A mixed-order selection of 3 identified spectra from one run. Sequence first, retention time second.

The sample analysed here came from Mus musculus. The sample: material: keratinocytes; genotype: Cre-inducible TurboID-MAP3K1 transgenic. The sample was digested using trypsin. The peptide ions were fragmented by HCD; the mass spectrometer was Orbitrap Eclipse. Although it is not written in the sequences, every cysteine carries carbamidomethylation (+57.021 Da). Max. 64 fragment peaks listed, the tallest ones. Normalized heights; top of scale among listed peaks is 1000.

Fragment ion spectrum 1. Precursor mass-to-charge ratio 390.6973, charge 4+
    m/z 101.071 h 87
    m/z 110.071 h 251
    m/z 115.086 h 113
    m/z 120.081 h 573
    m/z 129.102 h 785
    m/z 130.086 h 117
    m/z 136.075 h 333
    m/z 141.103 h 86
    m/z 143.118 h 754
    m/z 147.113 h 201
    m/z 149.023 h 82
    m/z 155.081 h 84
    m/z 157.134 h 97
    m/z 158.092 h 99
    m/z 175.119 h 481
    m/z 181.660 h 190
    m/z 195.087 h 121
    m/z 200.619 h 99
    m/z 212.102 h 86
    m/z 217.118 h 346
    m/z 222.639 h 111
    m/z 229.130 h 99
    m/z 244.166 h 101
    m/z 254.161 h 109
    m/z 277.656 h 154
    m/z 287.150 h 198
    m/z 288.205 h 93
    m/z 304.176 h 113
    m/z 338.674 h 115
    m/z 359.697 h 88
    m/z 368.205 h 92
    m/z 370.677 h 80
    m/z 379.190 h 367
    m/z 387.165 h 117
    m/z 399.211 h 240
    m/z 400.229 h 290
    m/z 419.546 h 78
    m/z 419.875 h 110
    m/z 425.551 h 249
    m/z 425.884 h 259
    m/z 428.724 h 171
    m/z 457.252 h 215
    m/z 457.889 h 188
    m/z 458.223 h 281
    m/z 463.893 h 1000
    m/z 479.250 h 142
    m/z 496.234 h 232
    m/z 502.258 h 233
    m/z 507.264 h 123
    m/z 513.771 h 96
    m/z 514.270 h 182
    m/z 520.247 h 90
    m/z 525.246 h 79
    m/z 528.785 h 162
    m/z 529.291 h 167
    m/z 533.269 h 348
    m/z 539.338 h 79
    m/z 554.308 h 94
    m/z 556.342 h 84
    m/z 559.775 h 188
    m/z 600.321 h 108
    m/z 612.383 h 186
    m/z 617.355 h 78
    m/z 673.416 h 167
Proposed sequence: GLDRDFVSRDHSR
Assignment confidence: confident, 99%
Matched peaks:
    m/z 101.071 h 87 id unassigned
    m/z 110.071 h 251 id imm. H
    m/z 115.086 h 113 id unassigned
    m/z 120.081 h 573 id imm. F
    m/z 129.102 h 785 id unassigned
    m/z 130.086 h 117 id unassigned
    m/z 136.075 h 333 id unassigned
    m/z 141.103 h 86 id unassigned
    m/z 143.118 h 754 id a2
    m/z 147.113 h 201 id unassigned
    m/z 149.023 h 82 id unassigned
    m/z 155.081 h 84 id unassigned
    m/z 157.134 h 97 id unassigned
    m/z 158.092 h 99 id y1-NH3
    m/z 175.119 h 481 id y1
    m/z 181.660 h 190 id unassigned
    m/z 195.087 h 121 id unassigned
    m/z 200.619 h 99 id unassigned
    m/z 212.102 h 86 id unassigned
    m/z 217.118 h 346 id unassigned
    m/z 222.639 h 111 id unassigned
    m/z 229.130 h 99 id unassigned
    m/z 244.166 h 101 id unassigned
    m/z 254.161 h 109 id unassigned
    m/z 277.656 h 154 id unassigned
    m/z 287.150 h 198 id unassigned
    m/z 288.205 h 93 id unassigned
    m/z 304.176 h 113 id unassigned
    m/z 338.674 h 115 id unassigned
    m/z 359.697 h 88 id unassigned
    m/z 368.205 h 92 id unassigned
    m/z 370.677 h 80 id y6-NH3²⁺
    m/z 379.190 h 367 id y6²⁺
    m/z 387.165 h 117 id internal-DRD
    m/z 399.211 h 240 id y3
    m/z 400.229 h 290 id unassigned
    m/z 419.546 h 78 id unassigned
    m/z 419.875 h 110 id unassigned
    m/z 425.551 h 249 id y10³⁺
    m/z 425.884 h 259 id y10³⁺ M+1
    m/z 428.724 h 171 id y7²⁺
    m/z 457.252 h 215 id unassigned
    m/z 457.889 h 188 id unassigned
    m/z 458.223 h 281 id unassigned
    m/z 463.893 h 1000 id y11³⁺
    m/z 479.250 h 142 id unassigned
    m/z 496.234 h 232 id unassigned
    m/z 502.258 h 233 id y8²⁺
    m/z 507.264 h 123 id unassigned
    m/z 513.771 h 96 id unassigned
    m/z 514.270 h 182 id unassigned
    m/z 520.247 h 90 id unassigned
    m/z 525.246 h 79 id unassigned
    m/z 528.785 h 162 id unassigned
    m/z 529.291 h 167 id unassigned
    m/z 533.269 h 348 id unassigned
    m/z 539.338 h 79 id unassigned
    m/z 554.308 h 94 id unassigned
    m/z 556.342 h 84 id unassigned
    m/z 559.775 h 188 id y9²⁺
    m/z 600.321 h 108 id unassigned
    m/z 612.383 h 186 id unassigned
    m/z 617.355 h 78 id unassigned
    m/z 673.416 h 167 id unassigned
Retention time: 23.1 min

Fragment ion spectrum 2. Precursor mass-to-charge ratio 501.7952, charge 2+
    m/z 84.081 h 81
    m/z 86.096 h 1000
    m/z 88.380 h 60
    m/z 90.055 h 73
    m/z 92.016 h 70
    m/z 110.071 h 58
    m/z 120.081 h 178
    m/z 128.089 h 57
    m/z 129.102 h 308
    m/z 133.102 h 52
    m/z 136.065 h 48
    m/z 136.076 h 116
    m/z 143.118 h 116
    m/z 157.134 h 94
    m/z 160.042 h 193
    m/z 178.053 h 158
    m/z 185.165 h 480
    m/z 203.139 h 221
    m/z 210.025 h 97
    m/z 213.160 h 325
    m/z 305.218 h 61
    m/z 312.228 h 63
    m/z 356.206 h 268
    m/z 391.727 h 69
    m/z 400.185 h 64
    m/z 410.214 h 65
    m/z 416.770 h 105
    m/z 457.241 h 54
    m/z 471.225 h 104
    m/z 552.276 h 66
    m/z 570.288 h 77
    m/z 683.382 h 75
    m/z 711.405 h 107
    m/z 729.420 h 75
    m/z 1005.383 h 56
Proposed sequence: LVVSTQTALA
Assignment confidence: confident, 99%
Matched peaks:
    m/z 84.081 h 81 id unassigned
    m/z 86.096 h 1000 id imm. L/I
    m/z 88.380 h 60 id unassigned
    m/z 90.055 h 73 id y1
    m/z 92.016 h 70 id unassigned
    m/z 110.071 h 58 id unassigned
    m/z 120.081 h 178 id unassigned
    m/z 128.089 h 57 id unassigned
    m/z 129.102 h 308 id unassigned
    m/z 133.102 h 52 id unassigned
    m/z 136.065 h 48 id unassigned
    m/z 136.076 h 116 id unassigned
    m/z 143.118 h 116 id unassigned
    m/z 157.134 h 94 id unassigned
    m/z 160.042 h 193 id unassigned
    m/z 178.053 h 158 id unassigned
    m/z 185.165 h 480 id a2
    m/z 203.139 h 221 id y2
    m/z 210.025 h 97 id unassigned
    m/z 213.160 h 325 id b2
    m/z 305.218 h 61 id unassigned
    m/z 312.228 h 63 id b3
    m/z 356.206 h 268 id unassigned
    m/z 391.727 h 69 id unassigned
    m/z 400.185 h 64 id unassigned
    m/z 410.214 h 65 id unassigned
    m/z 416.770 h 105 id unassigned
    m/z 457.241 h 54 id unassigned
    m/z 471.225 h 104 id unassigned
    m/z 552.276 h 66 id unassigned
    m/z 570.288 h 77 id unassigned
    m/z 683.382 h 75 id unassigned
    m/z 711.405 h 107 id b7-H2O
    m/z 729.420 h 75 id b7
    m/z 1005.383 h 56 id unassigned
Retention time: 59.8 min

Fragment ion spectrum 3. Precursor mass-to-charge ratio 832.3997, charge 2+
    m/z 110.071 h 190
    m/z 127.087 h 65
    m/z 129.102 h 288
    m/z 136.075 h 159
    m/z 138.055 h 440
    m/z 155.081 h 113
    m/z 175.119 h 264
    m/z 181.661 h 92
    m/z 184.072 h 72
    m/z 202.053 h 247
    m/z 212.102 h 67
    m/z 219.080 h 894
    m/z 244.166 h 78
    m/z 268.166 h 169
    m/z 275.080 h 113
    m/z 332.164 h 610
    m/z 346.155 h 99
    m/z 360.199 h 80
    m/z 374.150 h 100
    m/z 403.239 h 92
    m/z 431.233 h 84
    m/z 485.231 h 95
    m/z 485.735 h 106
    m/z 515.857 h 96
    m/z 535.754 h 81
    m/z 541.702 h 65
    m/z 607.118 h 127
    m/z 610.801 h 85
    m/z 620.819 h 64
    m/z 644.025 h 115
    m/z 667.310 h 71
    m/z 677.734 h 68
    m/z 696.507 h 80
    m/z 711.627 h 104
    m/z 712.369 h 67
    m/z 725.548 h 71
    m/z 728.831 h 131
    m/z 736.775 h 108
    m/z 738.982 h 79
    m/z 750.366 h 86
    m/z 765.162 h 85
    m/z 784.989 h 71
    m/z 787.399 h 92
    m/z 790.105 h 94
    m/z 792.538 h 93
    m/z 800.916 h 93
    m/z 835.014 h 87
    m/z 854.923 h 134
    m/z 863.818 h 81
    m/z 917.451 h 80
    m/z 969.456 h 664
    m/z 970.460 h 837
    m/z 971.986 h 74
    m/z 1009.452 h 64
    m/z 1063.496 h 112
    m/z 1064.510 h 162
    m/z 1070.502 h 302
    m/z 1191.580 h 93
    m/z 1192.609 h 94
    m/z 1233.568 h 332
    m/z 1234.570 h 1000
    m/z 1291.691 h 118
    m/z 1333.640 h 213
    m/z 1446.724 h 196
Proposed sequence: AM[Oxidation]LVYTPCHSLAER
Assignment confidence: confident, 99%
Matched peaks:
    m/z 110.071 h 190 id imm. H
    m/z 127.087 h 65 id unassigned
    m/z 129.102 h 288 id unassigned
    m/z 136.075 h 159 id imm. Y
    m/z 138.055 h 440 id unassigned
    m/z 155.081 h 113 id b2-CH4SO
    m/z 175.119 h 264 id y1
    m/z 181.661 h 92 id unassigned
    m/z 184.072 h 72 id unassigned
    m/z 202.053 h 247 id unassigned
    m/z 212.102 h 67 id unassigned
    m/z 219.080 h 894 id b2
    m/z 244.166 h 78 id unassigned
    m/z 268.166 h 169 id b3-CH4SO
    m/z 275.080 h 113 id unassigned
    m/z 332.164 h 610 id b3
    m/z 346.155 h 99 id unassigned
    m/z 360.199 h 80 id unassigned
    m/z 374.150 h 100 id unassigned
    m/z 403.239 h 92 id a4
    m/z 431.233 h 84 id b4
    m/z 485.231 h 95 id y8²⁺
    m/z 485.735 h 106 id y8²⁺ M+1
    m/z 515.857 h 96 id unassigned
    m/z 535.754 h 81 id y9²⁺
    m/z 541.702 h 65 id unassigned
    m/z 607.118 h 127 id unassigned
    m/z 610.801 h 85 id unassigned
    m/z 620.819 h 64 id unassigned
    m/z 644.025 h 115 id unassigned
    m/z 667.310 h 71 id unassigned
    m/z 677.734 h 68 id unassigned
    m/z 696.507 h 80 id unassigned
    m/z 711.627 h 104 id unassigned
    m/z 712.369 h 67 id y6
    m/z 725.548 h 71 id unassigned
    m/z 728.831 h 131 id unassigned
    m/z 736.775 h 108 id unassigned
    m/z 738.982 h 79 id unassigned
    m/z 750.366 h 86 id unassigned
    m/z 765.162 h 85 id unassigned
    m/z 784.989 h 71 id unassigned
    m/z 787.399 h 92 id unassigned
    m/z 790.105 h 94 id unassigned
    m/z 792.538 h 93 id unassigned
    m/z 800.916 h 93 id unassigned
    m/z 835.014 h 87 id unassigned
    m/z 854.923 h 134 id unassigned
    m/z 863.818 h 81 id unassigned
    m/z 917.451 h 80 id unassigned
    m/z 969.456 h 664 id y8
    m/z 970.460 h 837 id unassigned
    m/z 971.986 h 74 id unassigned
    m/z 1009.452 h 64 id unassigned
    m/z 1063.496 h 112 id unassigned
    m/z 1064.510 h 162 id unassigned
    m/z 1070.502 h 302 id y9
    m/z 1191.580 h 93 id unassigned
    m/z 1192.609 h 94 id unassigned
    m/z 1233.568 h 332 id y10
    m/z 1234.570 h 1000 id unassigned
    m/z 1291.691 h 118 id unassigned
    m/z 1333.640 h 213 id unassigned
    m/z 1446.724 h 196 id unassigned
Retention time: 32.3 min